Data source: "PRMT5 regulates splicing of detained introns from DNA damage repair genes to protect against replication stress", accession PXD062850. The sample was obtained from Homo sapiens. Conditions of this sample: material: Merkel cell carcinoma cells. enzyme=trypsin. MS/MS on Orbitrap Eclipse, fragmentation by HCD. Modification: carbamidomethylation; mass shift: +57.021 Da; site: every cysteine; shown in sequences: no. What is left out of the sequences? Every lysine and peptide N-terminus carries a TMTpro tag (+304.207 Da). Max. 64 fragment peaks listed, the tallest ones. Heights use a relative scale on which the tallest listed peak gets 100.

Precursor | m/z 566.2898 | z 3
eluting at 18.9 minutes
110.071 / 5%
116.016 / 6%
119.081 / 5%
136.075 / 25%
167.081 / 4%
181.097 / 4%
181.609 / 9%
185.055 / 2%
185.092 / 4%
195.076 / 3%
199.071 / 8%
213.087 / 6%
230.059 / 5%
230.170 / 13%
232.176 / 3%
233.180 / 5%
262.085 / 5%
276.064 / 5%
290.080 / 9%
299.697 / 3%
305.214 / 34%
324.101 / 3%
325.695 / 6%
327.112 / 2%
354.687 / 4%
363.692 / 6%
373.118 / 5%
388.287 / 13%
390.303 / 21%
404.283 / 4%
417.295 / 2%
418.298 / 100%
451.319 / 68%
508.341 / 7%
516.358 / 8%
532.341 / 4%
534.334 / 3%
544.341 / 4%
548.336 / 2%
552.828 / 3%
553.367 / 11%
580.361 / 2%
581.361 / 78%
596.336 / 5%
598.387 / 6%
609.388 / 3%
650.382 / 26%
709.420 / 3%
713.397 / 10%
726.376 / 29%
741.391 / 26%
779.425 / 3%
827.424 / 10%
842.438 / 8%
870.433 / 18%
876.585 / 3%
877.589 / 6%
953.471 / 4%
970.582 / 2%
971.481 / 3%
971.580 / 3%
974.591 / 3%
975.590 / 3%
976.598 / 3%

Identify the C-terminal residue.
The residue is lysine (K).

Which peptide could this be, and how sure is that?
LYCETCDK
Posterior probability: 0.99
Competing matches: none found

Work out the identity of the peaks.
136.075 = immonium Y, 262.085 = int(TC), 276.064 = int(CD), 290.080 = int(CE), 305.214 = cleaved tag, 324.101 = int(YC), 354.687 = y3-H2O^2, 363.692 = y3^2, 390.303 = a1, 418.298 = b1, 451.319 = y1, 548.336 = y2-H2O, 553.367 = a2, 581.361 = b2, 713.397 = a3, 726.376 = y3, 741.391 = b3, 827.424 = y4, 842.438 = a4, 870.433 = b4, 953.471 = b5-H2O, 971.481 = b5

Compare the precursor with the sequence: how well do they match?
theoretical_mz=566.2892; error=+1.1 ppm.

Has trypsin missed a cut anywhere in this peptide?
None present.